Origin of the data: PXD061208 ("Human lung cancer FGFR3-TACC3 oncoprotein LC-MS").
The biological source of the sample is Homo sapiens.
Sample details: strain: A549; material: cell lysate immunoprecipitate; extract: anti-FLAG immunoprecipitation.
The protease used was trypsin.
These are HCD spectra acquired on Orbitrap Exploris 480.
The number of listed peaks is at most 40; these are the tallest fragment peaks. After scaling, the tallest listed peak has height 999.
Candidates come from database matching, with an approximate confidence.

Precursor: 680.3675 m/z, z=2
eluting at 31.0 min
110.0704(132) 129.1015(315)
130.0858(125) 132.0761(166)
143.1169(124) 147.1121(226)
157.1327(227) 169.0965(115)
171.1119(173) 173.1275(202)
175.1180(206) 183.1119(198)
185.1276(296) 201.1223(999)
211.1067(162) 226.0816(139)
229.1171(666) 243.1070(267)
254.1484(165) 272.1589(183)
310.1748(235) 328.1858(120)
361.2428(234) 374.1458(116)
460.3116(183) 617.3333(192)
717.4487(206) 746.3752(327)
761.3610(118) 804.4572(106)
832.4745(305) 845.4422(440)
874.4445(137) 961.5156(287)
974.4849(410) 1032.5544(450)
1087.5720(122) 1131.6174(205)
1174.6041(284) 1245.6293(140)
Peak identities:
  129.1015 y1-H2O
  130.0858 y1-NH3
  143.1169 VA-CO internal
  147.1121 y1
  171.1119 VA internal
  201.1223 a2
  211.1067 b2-H2O
  229.1171 b2
  310.1748 b3-H2O
  328.1858 b3
  361.2428 y3
  460.3116 y4
  717.4487 y7
  832.4745 y8
  961.5156 y9
  1032.5544 y10
  1131.6174 y11
Leading candidate: EVVAEDGTVVTIK
Confidence: 0.99
Competing matches: none
Mods: none; Formula: C59H102N14O22; Theoretical neutral mass: 1358.7293 Da; Precursor error: -6.5 ppm; Matched intensity: 52%; From protein: Kelch domain-containing protein 4 (KLHDC4, Q8TBB5); Protein's organism: Homo sapiens; Observed mass: 1358.720 Da; Order taken from the database: E1-V2, G7-V9, T11-I12